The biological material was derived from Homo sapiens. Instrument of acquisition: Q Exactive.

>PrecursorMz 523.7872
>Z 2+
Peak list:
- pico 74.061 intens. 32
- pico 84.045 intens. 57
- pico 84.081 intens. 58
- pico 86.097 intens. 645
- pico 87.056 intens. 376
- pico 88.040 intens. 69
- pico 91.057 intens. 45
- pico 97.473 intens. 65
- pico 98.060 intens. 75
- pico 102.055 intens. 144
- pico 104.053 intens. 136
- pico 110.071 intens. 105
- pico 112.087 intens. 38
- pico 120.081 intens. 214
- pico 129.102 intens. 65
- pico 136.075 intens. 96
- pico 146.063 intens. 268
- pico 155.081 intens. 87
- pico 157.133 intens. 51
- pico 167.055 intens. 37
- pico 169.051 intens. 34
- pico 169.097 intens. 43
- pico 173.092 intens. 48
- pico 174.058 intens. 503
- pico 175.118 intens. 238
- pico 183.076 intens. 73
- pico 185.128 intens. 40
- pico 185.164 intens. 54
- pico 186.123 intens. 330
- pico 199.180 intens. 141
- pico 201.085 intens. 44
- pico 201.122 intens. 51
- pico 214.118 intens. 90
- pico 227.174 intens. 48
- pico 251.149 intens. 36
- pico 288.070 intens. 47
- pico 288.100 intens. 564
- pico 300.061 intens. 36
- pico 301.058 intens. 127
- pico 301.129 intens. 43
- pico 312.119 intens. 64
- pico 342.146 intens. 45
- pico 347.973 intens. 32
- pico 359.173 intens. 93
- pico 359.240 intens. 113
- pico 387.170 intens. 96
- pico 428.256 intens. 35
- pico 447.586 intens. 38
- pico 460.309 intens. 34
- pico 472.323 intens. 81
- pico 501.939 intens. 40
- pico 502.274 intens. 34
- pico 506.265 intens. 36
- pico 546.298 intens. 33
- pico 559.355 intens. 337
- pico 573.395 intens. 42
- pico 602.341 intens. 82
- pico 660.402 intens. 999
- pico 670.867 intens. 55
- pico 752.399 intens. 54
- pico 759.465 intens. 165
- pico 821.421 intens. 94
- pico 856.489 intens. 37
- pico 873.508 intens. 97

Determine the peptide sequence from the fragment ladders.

The neutral mass of the precursor (m/z 523.7872, 2+) is 1045.560 Da.

y series, C-terminal residue first, counted from water plus a proton (19.018):
y1 175.118: +156.100 = R
y3 359.240: +184.122 = a gap that fits A + L/I (order open)
y4 472.323: +113.083 = L/I
y5 559.355: +87.032 = S
y6 660.402: +101.047 = T
y7 759.465: +99.063 = V
y8 873.508: +114.043 = N
The gap from the last y ion to the whole peptide (MH+) is 173.06, which corresponds to M with the terminal +42.01

b fragments, read from the N-terminus, starting with one proton (1.007):
b1 174.058: +173.051 = M with the terminal +42.01
b2 288.100: +114.042 = N
b3 387.170: +99.070 = V

The steps fix (+42.01)-MNVTSL{184.122}R, where a mass stands for residues that they leave open. Any L could be I.

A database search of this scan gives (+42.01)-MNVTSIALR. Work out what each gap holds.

AL accounts for the 184.122 gap (calc. 184.121).
The peptide's calculated mass is 1045.559 Da.

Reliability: near certain, 99%
Fragment ions: 660.402 y(6); 86.097 L/I immonium; 288.100 b(2); 174.058 b(1); 87.056 N immonium; 559.355 y(5); 186.123 internal-NV-CO; 146.063 a(1); 175.118 y(1); 759.465 y(7); 104.053 M immonium; 359.240 y(3); 873.508 y(8); 387.170 b(3); 359.173 a(3); 214.118 internal-NV; 472.323 y(4); 201.122 internal-VT; 157.133 internal-IA-CO; 185.128 internal-IA; 112.087 R-NH3 immonium; 856.489 y(8)-NH3; 428.256 y(8)-H2O 2+; 74.061 T immonium